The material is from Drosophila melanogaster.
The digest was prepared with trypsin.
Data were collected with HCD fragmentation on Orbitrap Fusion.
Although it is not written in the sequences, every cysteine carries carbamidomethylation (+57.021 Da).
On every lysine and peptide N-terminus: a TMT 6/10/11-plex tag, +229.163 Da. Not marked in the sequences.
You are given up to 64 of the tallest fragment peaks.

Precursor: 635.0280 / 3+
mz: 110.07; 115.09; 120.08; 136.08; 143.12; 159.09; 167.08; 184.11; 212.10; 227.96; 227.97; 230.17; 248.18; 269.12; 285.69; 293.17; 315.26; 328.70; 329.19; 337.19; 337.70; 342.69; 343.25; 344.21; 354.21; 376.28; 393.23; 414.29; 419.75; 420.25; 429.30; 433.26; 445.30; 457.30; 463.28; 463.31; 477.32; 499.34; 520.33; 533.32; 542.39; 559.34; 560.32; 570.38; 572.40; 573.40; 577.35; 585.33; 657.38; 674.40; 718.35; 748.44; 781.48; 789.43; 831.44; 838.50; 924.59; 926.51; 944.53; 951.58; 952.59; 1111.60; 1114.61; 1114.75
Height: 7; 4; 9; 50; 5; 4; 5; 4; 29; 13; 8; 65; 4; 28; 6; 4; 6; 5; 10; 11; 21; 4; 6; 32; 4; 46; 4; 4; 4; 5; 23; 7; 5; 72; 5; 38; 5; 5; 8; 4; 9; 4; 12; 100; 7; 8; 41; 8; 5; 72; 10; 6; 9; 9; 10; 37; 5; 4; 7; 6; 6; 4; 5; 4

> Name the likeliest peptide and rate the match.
{"NILPNGLYDPNSK": 0.99}

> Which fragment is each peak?
b3 = 570.38, y4 = 674.40, b2 = 457.30, tag ion = 230.17, imm. Y = 136.08, y1 = 376.28, y3 = 577.35, y2 = 463.31, b6 = 838.50, b1 = 344.21, internal PN = 212.10, internal PNG = 269.12, a2 = 429.30, y4 2+ = 337.70, y3-NH3 = 560.32, y4-NH3 2+ = 329.19, y5 = 789.43, a3 = 542.39, b5 = 781.48, b7 isotope = 952.59, b7 = 951.58, y4-H2O 2+ = 328.70, y4-NH3 = 657.38, y2-H2O = 445.30, internal PN-CO = 184.11, y3-H2O = 559.34

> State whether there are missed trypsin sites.
Missed sites: 0.